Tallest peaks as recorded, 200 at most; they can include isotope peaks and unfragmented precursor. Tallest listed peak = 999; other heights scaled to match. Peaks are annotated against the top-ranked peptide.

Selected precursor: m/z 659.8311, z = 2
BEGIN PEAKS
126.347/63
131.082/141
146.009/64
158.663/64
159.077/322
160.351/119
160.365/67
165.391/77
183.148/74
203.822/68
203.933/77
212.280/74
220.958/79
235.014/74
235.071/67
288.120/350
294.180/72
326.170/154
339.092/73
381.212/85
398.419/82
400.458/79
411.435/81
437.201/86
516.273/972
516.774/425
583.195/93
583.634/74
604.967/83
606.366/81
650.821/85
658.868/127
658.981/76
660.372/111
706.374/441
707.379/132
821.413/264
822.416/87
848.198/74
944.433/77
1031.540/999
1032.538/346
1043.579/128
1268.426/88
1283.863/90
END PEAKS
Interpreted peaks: a2 = 131.082; b2 = 159.077; b3 = 288.120; y2 = 294.180; internal PK[Succinyl] = 326.170; y3 = 381.212; y8++ = 516.273; y8++ isotope = 516.774; prec-H2O++ = 650.821; y5 = 706.374; y5 isotope = 707.379; y6 = 821.413; y6 isotope = 822.416; y8 = 1031.540; y8 isotope = 1032.538
Best candidate: SAEPLDPK[Succinyl]SFK
ID confidence: 90%
Other possibilities: none close
Precursor error: +1.8 ppm
Cleavages seen: 6 of 10
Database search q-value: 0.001
From protein: ATP synthase subunit 5, mitochondrial (ATP5, P09457)
Stretches of unproven order: S1-A2, P4-L5, P7-K8, F10-K11

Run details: Organism: Saccharomyces cerevisiae. Mitoplast proteins acetone-precipitated, reduced, alkylated, trypsin-digested, oxidised with H2O2, C18 SPE; 5% kept for protein background, 95% enriched with anti-succinyllysine antibody resin; LC-MS/MS on LTQ Orbitrap Elite. The sample: material: mitochondria (mitoplasts); genotype: wild type; extract: anti-succinyllysine enrichment. enzyme=trypsin. Spectra were recorded on LTQ Orbitrap Elite using HCD fragmentation.